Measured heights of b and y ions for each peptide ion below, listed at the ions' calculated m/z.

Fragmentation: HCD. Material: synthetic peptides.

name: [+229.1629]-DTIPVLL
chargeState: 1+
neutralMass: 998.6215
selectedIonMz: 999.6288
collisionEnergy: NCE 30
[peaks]
mz=245.186 int=0.02 <y2>
mz=345.197 int=0.09 <b1>
mz=441.307 int=0.08 <y4>
mz=446.245 int=0.27 <b2>
mz=554.391 int=0.01 <y5>
mz=559.329 int=1.00 <b3>
mz=656.382 int=0.05 <b4>
mz=755.450 int=0.21 <b5>
mz=868.534 int=0.18 <b6>

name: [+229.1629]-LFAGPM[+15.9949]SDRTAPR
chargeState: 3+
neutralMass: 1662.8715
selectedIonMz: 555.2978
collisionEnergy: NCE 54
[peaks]
mz=172.108 int=0.01 <y3(2+)>
mz=175.119 int=0.64 <y1>
mz=272.172 int=0.36 <y2>
mz=300.682 int=0.31 <y5(2+)>
mz=343.209 int=0.42 <y3>
mz=343.254 int=1.00 <b1>
mz=358.196 int=0.15 <y6(2+)>
mz=401.712 int=0.05 <y7(2+)>
mz=444.257 int=0.40 <y4>
mz=490.323 int=0.78 <b2>
mz=561.360 int=0.38 <b3>
mz=600.358 int=0.03 <y5>
mz=618.381 int=0.46 <b4>

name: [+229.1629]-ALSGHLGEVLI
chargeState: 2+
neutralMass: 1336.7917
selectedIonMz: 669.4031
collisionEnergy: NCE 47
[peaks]
mz=245.186 int=0.02 <y2>
mz=301.207 int=0.10 <b1>
mz=348.206 int=0.58 <b5(2+)>
mz=404.748 int=0.07 <b6(2+)>
mz=414.291 int=0.09 <b2>
mz=433.258 int=0.18 <b7(2+)>
mz=497.780 int=0.05 <b8(2+)>
mz=501.323 int=0.16 <b3>
mz=558.345 int=1.00 <b4>
mz=695.404 int=0.20 <b5>
mz=808.488 int=0.01 <b6>

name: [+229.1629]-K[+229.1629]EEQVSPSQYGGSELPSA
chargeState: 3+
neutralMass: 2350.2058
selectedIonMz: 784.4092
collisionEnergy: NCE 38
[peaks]
mz=177.087 int=0.19 <y2>
mz=274.140 int=1.00 <y3>
mz=387.224 int=0.09 <y4>
mz=423.260 int=0.10 <b3(2+)>
mz=487.290 int=0.28 <b4(2+)>
mz=536.824 int=0.36 <b5(2+)>
mz=580.340 int=0.83 <b6(2+)>
mz=587.428 int=0.11 <b1>
mz=628.866 int=0.10 <b7(2+)>
mz=672.382 int=0.34 <b8(2+)>
mz=716.471 int=0.05 <b2>
mz=736.411 int=0.72 <b9(2+)>
mz=817.943 int=0.21 <b10(2+)>
mz=845.513 int=0.10 <b3>
mz=846.454 int=0.13 <b11(2+)>
mz=874.965 int=0.13 <b12(2+)>
mz=918.481 int=0.09 <b13(2+)>
mz=973.572 int=0.18 <b4>
mz=983.002 int=0.07 <b14(2+)>
mz=1072.640 int=0.23 <b5>
mz=1159.672 int=0.32 <b6>
mz=1343.757 int=0.03 <b8>

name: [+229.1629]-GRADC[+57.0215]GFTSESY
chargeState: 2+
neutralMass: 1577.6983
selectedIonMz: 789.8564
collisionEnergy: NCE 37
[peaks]
mz=182.081 int=1.00 <y1>
mz=269.113 int=0.68 <y2>
mz=287.192 int=0.11 <b1>
mz=423.708 int=0.35 <b6(2+)>
mz=443.293 int=0.17 <b2>
mz=497.242 int=0.48 <b7(2+)>
mz=547.766 int=0.46 <b8(2+)>
mz=591.282 int=0.55 <b9(2+)>
mz=629.357 int=0.86 <b4>
mz=655.803 int=0.66 <b10(2+)>
mz=699.319 int=0.23 <b11(2+)>
mz=789.388 int=0.35 <b5>
mz=846.409 int=0.34 <b6>
mz=993.477 int=0.34 <b7>
mz=1094.525 int=0.15 <b8>
mz=1310.600 int=0.18 <b10>

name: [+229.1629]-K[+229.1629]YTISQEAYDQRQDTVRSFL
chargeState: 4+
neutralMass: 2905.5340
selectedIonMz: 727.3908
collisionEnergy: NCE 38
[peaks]
mz=132.102 int=0.07 <y1>
mz=279.170 int=0.07 <y2>
mz=294.218 int=0.15 <b1(2+)>
mz=375.749 int=0.16 <b2(2+)>
mz=426.273 int=0.43 <b3(2+)>
mz=482.815 int=0.24 <b4(2+)>
mz=522.303 int=0.05 <y4>
mz=526.331 int=0.20 <b5(2+)>
mz=561.307 int=0.03 <y9(2+)>
mz=587.428 int=0.08 <b1>
mz=590.361 int=0.25 <b6(2+)>
mz=621.372 int=0.05 <y5>
mz=625.336 int=1.00 <y10(2+)>
mz=648.019 int=0.02 <b12(3+)>
mz=654.882 int=0.46 <b7(2+)>
mz=690.400 int=0.28 <b8(2+)>
mz=722.420 int=0.25 <y6>
mz=729.048 int=0.11 <b14(3+)>
mz=750.491 int=0.02 <b2>
mz=762.730 int=0.03 <b15(3+)>
mz=771.932 int=0.03 <b9(2+)>
mz=795.753 int=0.02 <b16(3+)>
mz=799.900 int=0.06 <y13(2+)>
mz=829.445 int=0.31 <b10(2+)>
mz=837.446 int=0.06 <y7>
mz=851.539 int=0.04 <b3>
mz=864.421 int=0.02 <y14(2+)>
mz=893.475 int=0.02 <b11(2+)>
mz=928.450 int=0.02 <y15(2+)>
mz=964.623 int=0.03 <b4>
mz=965.505 int=0.06 <y8>
mz=971.966 int=0.06 <y16(2+)>
mz=1028.508 int=0.02 <y17(2+)>
mz=1051.655 int=0.02 <b5>
mz=1079.032 int=0.02 <y18(2+)>
mz=1160.564 int=0.02 <y19(2+)>
mz=1249.665 int=0.01 <y10>

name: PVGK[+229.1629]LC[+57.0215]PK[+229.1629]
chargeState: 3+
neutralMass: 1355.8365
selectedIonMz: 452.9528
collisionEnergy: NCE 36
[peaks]
mz=197.128 int=0.13 <b2>
mz=237.168 int=0.05 <y2(2+)>
mz=254.150 int=0.07 <b3>
mz=306.208 int=0.36 <b4(2+)>
mz=362.750 int=0.05 <b5(2+)>
mz=376.276 int=0.31 <y1>
mz=442.765 int=0.01 <b6(2+)>
mz=473.328 int=1.00 <y2>
mz=552.354 int=0.06 <y5(2+)>
mz=580.865 int=0.69 <y6(2+)>
mz=611.408 int=0.05 <b4>
mz=630.399 int=0.30 <y7(2+)>
mz=633.359 int=0.18 <y3>
mz=724.492 int=0.02 <b5>
mz=746.443 int=0.08 <y4>
mz=884.523 int=0.01 <b6>

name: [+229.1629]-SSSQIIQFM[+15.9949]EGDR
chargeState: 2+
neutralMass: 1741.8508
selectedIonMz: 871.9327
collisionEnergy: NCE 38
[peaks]
mz=175.119 int=0.95 <y1>
mz=290.146 int=0.04 <y2>
mz=317.202 int=0.31 <b1>
mz=347.167 int=0.50 <y3>
mz=404.234 int=0.20 <b2>
mz=476.210 int=0.18 <y4>
mz=491.266 int=0.19 <b3>
mz=619.325 int=1.00 <b4>
mz=732.409 int=0.99 <b5>
mz=845.493 int=0.64 <b6>
mz=973.552 int=0.40 <b7>
mz=1120.620 int=0.11 <b8>
mz=1426.663 int=0.02 <y12>

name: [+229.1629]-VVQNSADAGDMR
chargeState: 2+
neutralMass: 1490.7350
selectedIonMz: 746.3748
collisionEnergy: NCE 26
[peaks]
mz=175.119 int=0.05 <y1>
mz=306.159 int=0.85 <y2>
mz=329.239 int=0.11 <b1>
mz=428.307 int=0.07 <b2>
mz=549.245 int=0.51 <y5>
mz=556.366 int=0.05 <b3>
mz=664.272 int=0.03 <y6>
mz=670.409 int=0.02 <b4>
mz=735.309 int=0.02 <y7>
mz=757.441 int=0.04 <b5>
mz=822.341 int=0.03 <y8>
mz=828.478 int=0.05 <b6>
mz=936.384 int=0.05 <y9>
mz=943.505 int=0.59 <b7>
mz=1014.542 int=0.04 <b8>
mz=1064.443 int=0.08 <y10>
mz=1071.563 int=0.02 <b9>
mz=1163.511 int=0.20 <y11>
mz=1186.590 int=1.00 <b10>
mz=1317.631 int=0.06 <b11>

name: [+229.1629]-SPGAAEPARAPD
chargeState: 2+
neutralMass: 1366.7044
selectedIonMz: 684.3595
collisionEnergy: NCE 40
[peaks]
mz=231.098 int=0.43 <y2>
mz=302.135 int=0.09 <y3>
mz=317.202 int=1.00 <b1>
mz=458.236 int=0.07 <y4>
mz=471.276 int=0.06 <b3>
mz=533.796 int=0.50 <b9(2+)>
mz=542.314 int=0.20 <b4>
mz=569.314 int=0.08 <b10(2+)>
mz=613.351 int=0.35 <b5>
mz=617.841 int=0.06 <b11(2+)>
mz=626.326 int=0.82 <y6>
mz=742.393 int=0.79 <b6>
mz=755.368 int=0.07 <y7>
mz=826.405 int=0.12 <y8>
mz=839.446 int=0.05 <b7>
mz=897.442 int=0.08 <y9>
mz=910.483 int=0.11 <b8>
mz=954.464 int=0.19 <y10>
mz=1051.517 int=0.81 <y11>

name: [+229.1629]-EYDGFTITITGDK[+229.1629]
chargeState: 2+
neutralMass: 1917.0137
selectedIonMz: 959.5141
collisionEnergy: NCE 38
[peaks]
mz=359.213 int=0.53 <b1>
mz=376.276 int=1.00 <y1>
mz=491.303 int=0.08 <y2>
mz=522.276 int=0.16 <b2>
mz=548.324 int=0.26 <y3>
mz=637.303 int=0.78 <b3>
mz=649.372 int=0.34 <y4>
mz=694.325 int=0.18 <b4>
mz=762.456 int=0.13 <y5>
mz=841.393 int=0.22 <b5>
mz=863.504 int=0.23 <y6>
mz=942.441 int=0.24 <b6>
mz=976.588 int=0.08 <y7>
mz=1055.525 int=0.12 <b7>
mz=1077.635 int=0.07 <y8>
mz=1156.572 int=0.10 <b8>
mz=1224.704 int=0.02 <y9>
mz=1269.656 int=0.04 <b9>
mz=1281.725 int=0.11 <y10>
mz=1370.704 int=0.03 <b10>
mz=1396.752 int=0.02 <y11>
mz=1542.753 int=0.04 <b12>
mz=1559.815 int=0.02 <y12>

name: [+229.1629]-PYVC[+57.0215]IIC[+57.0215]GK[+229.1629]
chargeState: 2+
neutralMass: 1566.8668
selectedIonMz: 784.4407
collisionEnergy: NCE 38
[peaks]
mz=327.223 int=0.05 <b1>
mz=376.276 int=0.42 <y1>
mz=433.297 int=0.55 <y2>
mz=490.286 int=1.00 <b2>
mz=589.355 int=0.65 <b3>
mz=593.328 int=0.79 <y3>
mz=706.412 int=0.53 <y4>
mz=749.385 int=0.72 <b4>
mz=819.496 int=0.23 <y5>
mz=862.469 int=0.43 <b5>
mz=975.553 int=0.23 <b6>
mz=979.527 int=0.42 <y6>
mz=1078.595 int=0.15 <y7>
mz=1135.584 int=0.04 <b7>
mz=1241.658 int=0.05 <y8>